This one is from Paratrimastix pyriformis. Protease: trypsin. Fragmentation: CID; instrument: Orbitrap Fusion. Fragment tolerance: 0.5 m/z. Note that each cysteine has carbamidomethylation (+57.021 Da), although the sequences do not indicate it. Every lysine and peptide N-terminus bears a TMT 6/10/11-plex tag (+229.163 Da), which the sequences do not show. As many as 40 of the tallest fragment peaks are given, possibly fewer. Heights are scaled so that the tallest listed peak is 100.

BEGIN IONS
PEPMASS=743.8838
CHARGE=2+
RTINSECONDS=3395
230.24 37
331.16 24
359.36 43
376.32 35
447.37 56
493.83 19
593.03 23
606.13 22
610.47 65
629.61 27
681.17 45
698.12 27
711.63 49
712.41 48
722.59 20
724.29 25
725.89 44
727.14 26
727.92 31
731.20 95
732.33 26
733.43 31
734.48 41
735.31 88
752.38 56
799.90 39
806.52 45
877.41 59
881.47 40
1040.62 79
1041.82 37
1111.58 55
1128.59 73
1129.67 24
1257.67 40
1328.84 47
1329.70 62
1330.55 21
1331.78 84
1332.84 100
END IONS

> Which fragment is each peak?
[(331.16, "a1"), (359.36, "b1"), (376.32, "y1"), (447.37, "y2"), (606.13, "b3"), (610.47, "y3"), (752.38, "y5"), (806.52, "b5"), (877.41, "b6"), (881.47, "y6"), (1040.62, "b7"), (1111.58, "b8"), (1128.59, "y8"), (1129.67, "y8 13C")]

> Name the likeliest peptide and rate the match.
ESCEAAYAK (high)

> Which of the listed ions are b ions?
b1, b3, b5, b6, b7 and b8.

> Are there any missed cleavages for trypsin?
Count: 0.

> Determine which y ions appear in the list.
y1, y2, y3, y5, y6 and y8.

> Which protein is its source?
Peptidyl-prolyl cis-trans isomerase (PAPYR_1991, A0ABQ8UQI4), residues 340 to 348.